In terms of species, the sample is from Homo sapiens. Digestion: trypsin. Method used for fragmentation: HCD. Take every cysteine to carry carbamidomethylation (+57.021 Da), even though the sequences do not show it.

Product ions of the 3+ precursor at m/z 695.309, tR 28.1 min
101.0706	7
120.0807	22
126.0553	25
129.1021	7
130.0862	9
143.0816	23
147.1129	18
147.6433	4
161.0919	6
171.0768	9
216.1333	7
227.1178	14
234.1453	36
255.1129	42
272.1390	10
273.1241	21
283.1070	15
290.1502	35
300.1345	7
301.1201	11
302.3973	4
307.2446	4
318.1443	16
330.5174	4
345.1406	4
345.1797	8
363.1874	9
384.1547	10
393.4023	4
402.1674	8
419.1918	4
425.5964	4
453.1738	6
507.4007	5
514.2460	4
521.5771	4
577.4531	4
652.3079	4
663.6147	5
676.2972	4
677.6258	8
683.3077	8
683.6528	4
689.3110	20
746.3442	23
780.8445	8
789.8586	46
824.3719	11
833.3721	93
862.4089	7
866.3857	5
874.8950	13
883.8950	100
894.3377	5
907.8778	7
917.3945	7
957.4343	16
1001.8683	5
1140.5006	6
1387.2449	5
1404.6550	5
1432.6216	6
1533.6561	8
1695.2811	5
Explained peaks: 147.11 (y1); 234.15 (y2); 363.19 (y3); 652.31 (y11^2); 746.34 (y13^2); 789.86 (y14^2); 833.37 (y15^2); 883.90 (y16^2); 957.43 (y17^2); 171.08 (b1); 318.14 (b2); 419.19 (b3); 129.10 (y1-H2O); 130.09 (y1-NH3); 216.13 (y2-H2O); 345.18 (y3-H2O); 780.84 (y14-H2O^2); 824.37 (y15-H2O^2); 874.90 (y16-H2O^2); 300.13 (b2-H2O); 301.12 (b2-NH3); 402.17 (b3-NH3); 676.30 (b6-H2O); 917.39 (b16-NH3^2); 143.08 (a1); 290.15 (a2); 689.31 (p-H2O^3); 101.07 (Q immonium); 120.08 (F immonium)
Possible identities:
1. (+42.01)-QFTSSTSYNRGDSTFESK: 0.99
Modifications: acetylation on the N-terminus | Calculated monoisotopic mass: 2082.9130 Da | Backbone bonds with an ion: 9 of 17 | From protein: Fibrinogen alpha chain (FGA, P02671) | Organism: Homo sapiens